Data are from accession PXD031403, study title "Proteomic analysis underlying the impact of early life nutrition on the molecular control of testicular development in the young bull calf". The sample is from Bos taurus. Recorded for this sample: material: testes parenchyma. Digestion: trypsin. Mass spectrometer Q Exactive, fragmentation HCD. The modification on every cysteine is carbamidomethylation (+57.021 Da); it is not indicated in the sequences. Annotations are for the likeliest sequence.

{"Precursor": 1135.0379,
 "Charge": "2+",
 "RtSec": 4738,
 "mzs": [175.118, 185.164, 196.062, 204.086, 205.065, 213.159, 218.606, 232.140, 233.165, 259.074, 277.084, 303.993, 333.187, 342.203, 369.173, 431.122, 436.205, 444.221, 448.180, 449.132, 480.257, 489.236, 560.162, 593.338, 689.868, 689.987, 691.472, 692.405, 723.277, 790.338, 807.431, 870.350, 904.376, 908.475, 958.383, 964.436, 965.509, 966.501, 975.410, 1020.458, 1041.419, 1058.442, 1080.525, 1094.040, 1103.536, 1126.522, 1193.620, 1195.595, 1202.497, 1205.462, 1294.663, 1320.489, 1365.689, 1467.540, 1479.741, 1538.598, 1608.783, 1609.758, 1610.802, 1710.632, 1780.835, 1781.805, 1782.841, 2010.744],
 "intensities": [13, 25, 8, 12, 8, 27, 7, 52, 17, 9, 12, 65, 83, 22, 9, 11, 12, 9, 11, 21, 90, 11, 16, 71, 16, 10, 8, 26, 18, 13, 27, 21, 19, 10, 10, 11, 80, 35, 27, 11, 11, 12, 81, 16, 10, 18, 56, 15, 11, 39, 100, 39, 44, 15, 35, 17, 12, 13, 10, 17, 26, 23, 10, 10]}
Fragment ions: {"175.118": "y1 +R", "232.140": "y2 +G", "333.187": "y3 +T", "480.257": "y4 +F", "593.338": "y5 +L", "692.405": "y6 +V", "807.431": "y7 +D", "908.475": "y8 +T", "965.509": "y9 +G", "1080.525": "y10 +D", "1193.620": "y11 +L", "1294.663": "y12 +T", "1365.689": "y13 +A", "1479.741": "y14 +N", "1608.783": "y15 +E", "1780.835": "y17 +GD", "964.436": "y18^2 +M[+15.9949]", "213.159": "b2 +IV", "342.203": "b3 +E", "489.236": "b4 +M[+15.9949]", "790.338": "b7 +GDE", "904.376": "b8 +N", "975.410": "b9 +A", "1020.458": "y19-NH3^2", "958.383": "b9-NH3", "1058.442": "b10-H2O", "185.164": "a2", "1126.522": "precursor-NH3^2", "205.065": "internal M[+15.9949]G", "259.074": "internal EM[+15.9949]-H2O", "277.084": "internal EM[+15.9949]", "449.132": "internal EM[+15.9949]GD"}
Putative IDs:
- IVEM[+15.9949]GDENATLDGTDVLFTGR, 99%
Chemical formula: C95H153N25O37S
Share of listed intensity explained: 66%
Bond coverage: 18 of 20
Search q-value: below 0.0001
Species: Bos taurus
Observed mass: 2268.061 Da